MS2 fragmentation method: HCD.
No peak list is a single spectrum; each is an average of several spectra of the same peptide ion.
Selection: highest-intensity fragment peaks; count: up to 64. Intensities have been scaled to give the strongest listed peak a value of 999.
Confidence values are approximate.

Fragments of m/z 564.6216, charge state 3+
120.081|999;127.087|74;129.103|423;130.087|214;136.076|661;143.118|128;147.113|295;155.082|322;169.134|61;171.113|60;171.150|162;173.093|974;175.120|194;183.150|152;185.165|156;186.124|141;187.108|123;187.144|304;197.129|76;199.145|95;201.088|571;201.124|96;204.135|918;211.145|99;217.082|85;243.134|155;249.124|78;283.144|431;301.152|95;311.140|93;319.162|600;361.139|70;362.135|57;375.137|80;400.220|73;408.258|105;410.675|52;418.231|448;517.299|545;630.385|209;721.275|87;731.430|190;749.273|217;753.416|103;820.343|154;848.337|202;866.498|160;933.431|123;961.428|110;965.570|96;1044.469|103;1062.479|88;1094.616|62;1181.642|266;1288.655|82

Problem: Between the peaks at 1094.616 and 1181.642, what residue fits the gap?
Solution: The residue matching the gap of 87.026 is serine (S), residue mass 87.032.

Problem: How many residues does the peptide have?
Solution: 15 residues.

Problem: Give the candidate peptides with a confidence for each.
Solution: AEFYSEVLTIVVDGK with a sodium ion in place of a proton (+21.982 Da); the site is not settled - high, 99%

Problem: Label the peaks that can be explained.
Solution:
120.081	immonium F
129.103	y1-H2O
130.087	y1-NH3
136.076	immonium Y
147.113	y1
171.150	internal-VV-CO
173.093	a2
186.124	y2-H2O
187.108	y2-NH3
199.145	internal-VV
201.088	b2
204.135	y2
283.144	internal-FY-CO
301.152	y3-H2O
311.140	internal-FY
319.162	y3
400.220	y4-H2O
418.231	y4
517.299	y5
630.385	y6
721.275	a6
731.430	y7
749.273	b6
933.431	a8
961.428	b8
1044.469	b9-H2O
1062.479	b9
1094.616	y10
1181.642	y11

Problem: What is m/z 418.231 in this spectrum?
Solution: The m/z 418.231 peak is y4, meaning the last 4 residues (VDGK), charge 1+.